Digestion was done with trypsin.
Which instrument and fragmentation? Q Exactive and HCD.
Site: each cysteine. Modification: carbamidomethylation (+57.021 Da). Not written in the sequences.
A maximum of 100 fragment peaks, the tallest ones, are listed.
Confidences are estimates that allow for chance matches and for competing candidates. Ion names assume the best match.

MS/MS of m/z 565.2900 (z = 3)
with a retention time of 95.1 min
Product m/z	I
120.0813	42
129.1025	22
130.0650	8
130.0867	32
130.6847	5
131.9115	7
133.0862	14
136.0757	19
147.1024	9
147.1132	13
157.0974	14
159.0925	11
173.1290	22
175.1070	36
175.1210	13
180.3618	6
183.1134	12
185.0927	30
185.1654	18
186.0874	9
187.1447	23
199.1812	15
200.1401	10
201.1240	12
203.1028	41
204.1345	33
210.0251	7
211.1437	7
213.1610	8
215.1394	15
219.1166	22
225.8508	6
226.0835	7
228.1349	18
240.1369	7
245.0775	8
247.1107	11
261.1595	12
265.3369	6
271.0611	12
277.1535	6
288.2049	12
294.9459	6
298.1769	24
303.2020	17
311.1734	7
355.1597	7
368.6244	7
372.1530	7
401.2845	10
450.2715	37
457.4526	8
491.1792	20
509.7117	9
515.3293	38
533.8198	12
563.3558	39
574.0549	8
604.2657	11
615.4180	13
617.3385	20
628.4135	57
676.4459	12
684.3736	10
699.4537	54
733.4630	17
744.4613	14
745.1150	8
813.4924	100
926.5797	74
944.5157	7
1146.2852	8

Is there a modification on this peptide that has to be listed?
Yes, list oxidation on M1.

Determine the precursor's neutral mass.
The neutral mass is 1692.848 Da, from (m/z − 1.00728) × 3.

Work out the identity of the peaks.
  120.0813 imm. F
  563.3558 y5
  450.2715 y4
  204.1345 y2
  130.0867 y1-NH3
  219.1166 a2
  129.1025 y1-H2O
  491.1792 b4
  733.4630 y7
  303.2020 y3
  147.1132 y1
  676.4459 y6
  183.1134 b2-CH4SO
  247.1107 b2
  604.2657 b5
  944.5157 y9-NH3

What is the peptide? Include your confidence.
M[+15.9949]VDELENNGLIFVGK
Probability: 99%
Further peaks fit a co-eluting peptide: TTLNAINLLR/2 at m/z 564.84, with y1 175.1210, b2 203.1028, y2 288.2049, y3 401.2845, y4 515.3293, y5 628.4135, y6 699.4537, y7 813.4924, y8 926.5797